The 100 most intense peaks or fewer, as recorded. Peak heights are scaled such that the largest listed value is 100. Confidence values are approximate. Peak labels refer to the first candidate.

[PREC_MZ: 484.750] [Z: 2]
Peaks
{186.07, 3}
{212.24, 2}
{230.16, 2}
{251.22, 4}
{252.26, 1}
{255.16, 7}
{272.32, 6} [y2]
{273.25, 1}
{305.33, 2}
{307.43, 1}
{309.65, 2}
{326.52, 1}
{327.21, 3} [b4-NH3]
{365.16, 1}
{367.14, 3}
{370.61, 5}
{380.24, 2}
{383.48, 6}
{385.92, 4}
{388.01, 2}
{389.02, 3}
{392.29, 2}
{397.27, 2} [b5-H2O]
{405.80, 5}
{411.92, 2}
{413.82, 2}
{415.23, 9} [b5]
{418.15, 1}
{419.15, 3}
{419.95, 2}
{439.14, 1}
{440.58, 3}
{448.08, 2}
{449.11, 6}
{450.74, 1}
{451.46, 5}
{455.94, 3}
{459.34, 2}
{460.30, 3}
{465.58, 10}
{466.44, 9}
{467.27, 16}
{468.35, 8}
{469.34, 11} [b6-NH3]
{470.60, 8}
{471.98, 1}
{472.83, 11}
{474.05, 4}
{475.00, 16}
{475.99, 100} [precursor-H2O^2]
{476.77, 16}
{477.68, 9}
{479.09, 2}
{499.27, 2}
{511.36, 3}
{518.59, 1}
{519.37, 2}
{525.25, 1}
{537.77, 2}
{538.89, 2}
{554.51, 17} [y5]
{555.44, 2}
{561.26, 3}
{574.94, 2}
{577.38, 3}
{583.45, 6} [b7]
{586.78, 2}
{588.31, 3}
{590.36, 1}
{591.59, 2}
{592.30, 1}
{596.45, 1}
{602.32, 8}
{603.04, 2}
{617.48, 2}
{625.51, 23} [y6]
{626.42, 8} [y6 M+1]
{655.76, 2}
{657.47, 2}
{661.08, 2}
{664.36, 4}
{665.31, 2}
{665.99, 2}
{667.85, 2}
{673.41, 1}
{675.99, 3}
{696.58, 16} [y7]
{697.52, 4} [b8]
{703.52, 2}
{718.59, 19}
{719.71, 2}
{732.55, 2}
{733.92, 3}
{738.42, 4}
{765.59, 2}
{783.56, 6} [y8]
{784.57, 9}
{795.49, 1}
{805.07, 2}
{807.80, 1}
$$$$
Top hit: ANSAAAPNPR, probability 99%
Modified residues: none
Theoretical neutral mass: 967.4835 Da
Matched intensity: 40%
Cleavages seen: 6 of 9
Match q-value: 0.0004
Precursor neutral mass: 967.485 Da

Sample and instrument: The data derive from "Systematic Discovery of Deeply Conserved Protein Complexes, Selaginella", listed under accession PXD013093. The biological material was derived from Selaginella moellendorffii. Recorded for this sample: run type: fraction series; material: green tissue; extract: native protein extract, size exclusion chromatography; fraction: SEC fraction 26. Digest: trypsin. The instrument in this experiment was Orbitrap Fusion Lumos. Fragment masses are of low resolution, good to about 0.5 m/z.